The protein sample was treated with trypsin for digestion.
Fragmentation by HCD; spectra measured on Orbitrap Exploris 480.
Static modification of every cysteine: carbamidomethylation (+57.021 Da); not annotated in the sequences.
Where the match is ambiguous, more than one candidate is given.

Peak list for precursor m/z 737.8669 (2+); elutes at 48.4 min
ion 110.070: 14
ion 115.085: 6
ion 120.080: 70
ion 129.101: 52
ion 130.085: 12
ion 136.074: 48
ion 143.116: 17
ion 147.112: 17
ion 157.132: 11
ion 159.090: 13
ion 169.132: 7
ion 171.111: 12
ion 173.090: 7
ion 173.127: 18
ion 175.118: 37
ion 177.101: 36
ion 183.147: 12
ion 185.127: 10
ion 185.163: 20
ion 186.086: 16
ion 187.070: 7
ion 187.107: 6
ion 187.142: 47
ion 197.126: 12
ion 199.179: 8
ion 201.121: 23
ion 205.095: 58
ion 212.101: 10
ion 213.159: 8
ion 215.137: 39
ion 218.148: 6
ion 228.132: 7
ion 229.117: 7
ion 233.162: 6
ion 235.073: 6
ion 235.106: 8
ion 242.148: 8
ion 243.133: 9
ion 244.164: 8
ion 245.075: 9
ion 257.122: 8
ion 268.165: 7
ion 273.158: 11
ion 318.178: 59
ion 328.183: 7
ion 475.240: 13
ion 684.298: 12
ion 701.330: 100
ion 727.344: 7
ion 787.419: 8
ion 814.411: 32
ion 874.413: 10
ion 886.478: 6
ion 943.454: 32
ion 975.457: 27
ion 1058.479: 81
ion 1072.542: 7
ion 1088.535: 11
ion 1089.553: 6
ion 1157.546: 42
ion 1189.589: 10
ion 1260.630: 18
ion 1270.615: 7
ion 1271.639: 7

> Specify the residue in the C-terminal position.
Arginine (R)

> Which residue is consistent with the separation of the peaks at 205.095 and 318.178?
For a gap of 113.083, the match is leucine or isoleucine (L/I), with residue mass 113.084.

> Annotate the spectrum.
175.118 [y1 +R] | 475.240 [y3 +NW] | 701.330 [y5 +PE] | 814.411 [y6 +L] | 943.454 [y7 +E] | 1058.479 [y8 +D] | 1157.546 [y9 +V] | 205.095 [b2 +GF] | 318.178 [b3 +L] | 684.298 [y5-NH3] | 177.101 [a2] | 185.163 [int LV-CO] | 213.159 [int LV] | 215.137 [int EL-CO] | 243.133 [int EL] | 245.075 [int DE] | 328.183 [int LVD] | 120.080 [immonium F] | 159.090 [immonium W]

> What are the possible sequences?
GFLVDELPENWR (prob. 0.99)

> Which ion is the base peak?
The peak at m/z 701.330 is assigned to y5, which represents the last 5 residues (PENWR), charge 1+.